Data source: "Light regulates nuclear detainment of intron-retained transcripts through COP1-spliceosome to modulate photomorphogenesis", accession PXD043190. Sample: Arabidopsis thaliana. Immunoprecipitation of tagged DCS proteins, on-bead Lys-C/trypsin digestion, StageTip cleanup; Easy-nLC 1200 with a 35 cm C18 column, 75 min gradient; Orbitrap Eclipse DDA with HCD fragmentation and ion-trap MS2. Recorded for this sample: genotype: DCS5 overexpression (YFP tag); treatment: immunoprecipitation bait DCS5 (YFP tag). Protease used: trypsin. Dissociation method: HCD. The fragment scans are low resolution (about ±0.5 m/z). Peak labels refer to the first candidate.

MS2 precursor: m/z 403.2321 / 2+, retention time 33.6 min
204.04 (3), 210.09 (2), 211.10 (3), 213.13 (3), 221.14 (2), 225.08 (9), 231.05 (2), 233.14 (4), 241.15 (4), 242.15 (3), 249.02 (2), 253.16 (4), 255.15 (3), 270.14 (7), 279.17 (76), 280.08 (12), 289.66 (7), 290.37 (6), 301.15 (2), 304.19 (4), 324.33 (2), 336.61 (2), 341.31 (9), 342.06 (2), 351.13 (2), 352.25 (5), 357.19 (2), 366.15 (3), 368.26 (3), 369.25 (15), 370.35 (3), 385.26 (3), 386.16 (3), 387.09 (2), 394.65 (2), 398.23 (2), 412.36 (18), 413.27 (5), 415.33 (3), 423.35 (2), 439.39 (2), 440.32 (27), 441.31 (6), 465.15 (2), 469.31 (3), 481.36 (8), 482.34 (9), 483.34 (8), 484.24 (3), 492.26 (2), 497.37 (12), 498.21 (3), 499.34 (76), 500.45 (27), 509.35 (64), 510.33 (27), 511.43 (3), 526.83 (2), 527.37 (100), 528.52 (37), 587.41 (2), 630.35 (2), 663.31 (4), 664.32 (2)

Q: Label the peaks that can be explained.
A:
279.17: y2 +PY
366.15: y3 +S
270.14: b2 +RI
369.25: b3 +V
440.32: b4 +A
527.37: b5 +S
253.16: b2-NH3
352.25: b3-NH3
423.35: b4-NH3
509.35: b5-H2O
341.31: a3
412.36: a4
370.35: b3 M+1
441.31: b4 M+1
528.52: b5 M+1

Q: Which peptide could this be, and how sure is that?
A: {"RIVASPY": 0.85}

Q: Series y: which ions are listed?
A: y2 and y3.

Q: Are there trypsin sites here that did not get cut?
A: 1 in total, after R1.